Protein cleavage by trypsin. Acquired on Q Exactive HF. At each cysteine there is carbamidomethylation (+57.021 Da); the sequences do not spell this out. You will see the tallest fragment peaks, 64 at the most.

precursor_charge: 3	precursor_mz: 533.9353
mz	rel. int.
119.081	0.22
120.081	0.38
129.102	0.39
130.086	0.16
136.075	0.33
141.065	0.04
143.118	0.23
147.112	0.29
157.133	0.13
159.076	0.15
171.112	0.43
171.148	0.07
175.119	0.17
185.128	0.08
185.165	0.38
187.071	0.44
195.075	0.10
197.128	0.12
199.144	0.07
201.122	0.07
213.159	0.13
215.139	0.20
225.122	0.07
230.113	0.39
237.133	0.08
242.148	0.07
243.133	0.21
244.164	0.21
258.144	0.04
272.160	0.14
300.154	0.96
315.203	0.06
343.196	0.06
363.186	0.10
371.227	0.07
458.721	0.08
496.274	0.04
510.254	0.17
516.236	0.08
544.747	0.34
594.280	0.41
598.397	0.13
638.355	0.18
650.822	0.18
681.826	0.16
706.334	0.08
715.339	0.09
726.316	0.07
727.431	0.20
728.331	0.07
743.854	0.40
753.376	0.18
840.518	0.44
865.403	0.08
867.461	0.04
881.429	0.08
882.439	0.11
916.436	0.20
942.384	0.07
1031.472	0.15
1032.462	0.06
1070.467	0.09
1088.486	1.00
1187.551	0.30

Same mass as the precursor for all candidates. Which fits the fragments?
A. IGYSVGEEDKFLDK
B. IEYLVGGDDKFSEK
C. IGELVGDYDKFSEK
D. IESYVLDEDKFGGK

C
Per candidate, the matched b and y ions number 5 for A, 7 for B, 18 for C and 3 for D.

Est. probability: 99%
Peak assignments: [(120.08, "Imm-F"), (129.10, "y1-18"), (130.09, "y1-17"), (136.08, "Imm-Y"), (143.12, "a2"), (147.11, "y1"), (159.08, "int(GE-28)"), (171.11, "b2"), (185.17, "int(LV-28)"), (187.07, "int(GE)"), (213.16, "int(LV)"), (215.14, "int(EL-28)"), (225.12, "int(EL-18)"), (243.13, "int(EL)"), (258.14, "y2-18"), (272.16, "a3"), (300.15, "b3"), (363.19, "y3"), (458.72, "y7^2"), (510.25, "y4"), (516.24, "y8^2"), (544.75, "y9^2"), (594.28, "y10^2"), (638.36, "y5"), (650.82, "y11^2"), (706.33, "y12-18^2"), (715.34, "y12^2"), (743.85, "y13^2"), (753.38, "y6"), (916.44, "y7"), (1031.47, "y8"), (1070.47, "y9-18"), (1088.49, "y9"), (1187.55, "y10")]